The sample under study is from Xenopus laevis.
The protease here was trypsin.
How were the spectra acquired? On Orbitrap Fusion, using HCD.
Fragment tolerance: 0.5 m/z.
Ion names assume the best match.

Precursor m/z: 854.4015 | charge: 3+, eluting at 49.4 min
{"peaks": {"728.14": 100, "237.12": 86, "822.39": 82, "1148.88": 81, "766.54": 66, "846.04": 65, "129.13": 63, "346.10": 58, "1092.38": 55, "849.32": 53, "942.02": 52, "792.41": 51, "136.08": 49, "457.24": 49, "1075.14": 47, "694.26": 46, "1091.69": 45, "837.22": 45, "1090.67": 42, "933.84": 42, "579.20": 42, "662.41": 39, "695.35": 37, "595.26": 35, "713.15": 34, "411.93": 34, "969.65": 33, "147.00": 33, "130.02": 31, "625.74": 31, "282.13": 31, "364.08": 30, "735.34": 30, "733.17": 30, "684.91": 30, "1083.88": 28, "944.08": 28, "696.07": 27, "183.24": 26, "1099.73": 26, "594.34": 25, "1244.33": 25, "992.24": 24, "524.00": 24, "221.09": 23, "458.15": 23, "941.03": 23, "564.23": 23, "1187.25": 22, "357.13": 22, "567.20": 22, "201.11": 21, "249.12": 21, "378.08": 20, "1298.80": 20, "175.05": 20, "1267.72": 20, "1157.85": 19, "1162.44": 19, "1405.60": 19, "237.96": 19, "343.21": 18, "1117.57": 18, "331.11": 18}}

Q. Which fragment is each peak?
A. y(1) = 175.05, y(4) = 579.20, y(5) = 694.26, y(6) = 822.39, y(6)++ = 411.93, y(10) = 1267.72, y(11)++ = 684.91, y(12)++ = 735.34, y(15)++ = 942.02, y(18)++ = 1091.69, y(18)+++ = 728.14, y(19)++ = 1148.88, y(19)+++ = 766.54, b(9) = 1092.38, a(2) = 237.12, b(17)++ or y(16)++ = 992.24, Imm-Y = 136.08

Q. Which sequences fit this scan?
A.
1. TYDPTTHFETTCNDIKDIYKR (99%)

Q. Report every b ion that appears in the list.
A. b9.

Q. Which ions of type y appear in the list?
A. y1, y4, y5, y6, y10, y11, y12, y15, y18 and y19.